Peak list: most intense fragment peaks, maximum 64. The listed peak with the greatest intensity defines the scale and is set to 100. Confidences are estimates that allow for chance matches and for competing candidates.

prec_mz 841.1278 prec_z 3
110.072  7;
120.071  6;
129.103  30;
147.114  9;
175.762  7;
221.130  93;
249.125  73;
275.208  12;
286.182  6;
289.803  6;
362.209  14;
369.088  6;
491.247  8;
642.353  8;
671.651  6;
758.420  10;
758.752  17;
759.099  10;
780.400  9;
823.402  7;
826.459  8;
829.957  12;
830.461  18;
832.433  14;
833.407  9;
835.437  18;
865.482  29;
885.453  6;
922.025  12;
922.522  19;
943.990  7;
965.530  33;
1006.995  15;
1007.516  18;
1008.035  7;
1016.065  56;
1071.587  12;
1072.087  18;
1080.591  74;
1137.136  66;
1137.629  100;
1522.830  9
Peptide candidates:
- TFIETSLATAEKEKQQAEQIKK: probable, 90%
PTMs: none | Formula: C110H185N29O38 | Mass error: +7.1 ppm | Share of listed intensity explained: 81% | Bonds covered: 9 of 21 | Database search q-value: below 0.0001 | Protein match: ATP synthase subunit b (atpF, A0A8S0X330) | Position in protein: 40-61 | Neutral mass: 2520.362 Da | Order not shown by the fragments: T1-F2, T9-I20
What each peak is:
* 129.103 = y1-18
* 147.114 = y1
* 221.130 = a2
* 249.125 = b2
* 275.208 = y2
* 362.209 = b3
* 491.247 = b4
* 758.420 = y20^3
* 758.752 = y20^3 M+1
* 829.957 = y14^2
* 830.461 = y14^2 M+1
* 835.437 = precursor-17^3
* 865.482 = y15^2
* 922.025 = y16^2
* 922.522 = y16^2 M+1
* 965.530 = y17^2
* 1016.065 = y18^2
* 1071.587 = y19-18^2
* 1072.087 = y19-17^2
* 1080.591 = y19^2
* 1137.136 = y20^2
* 1137.629 = y20^2 M+1

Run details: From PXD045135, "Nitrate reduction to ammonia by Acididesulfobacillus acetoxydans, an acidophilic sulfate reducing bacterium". Source species: Acididesulfobacillus acetoxydans. The sample: strain: DSM 29876; material: cells; medium: anoxic basal medium with glycerol and yeast extract; time: mid-exponential phase; treatment: nitrate as electron acceptor (20 mM nitrate). The proteins had been digested by trypsin. Mass spectrometer: Orbitrap Exploris 480. Fragmentation method: HCD.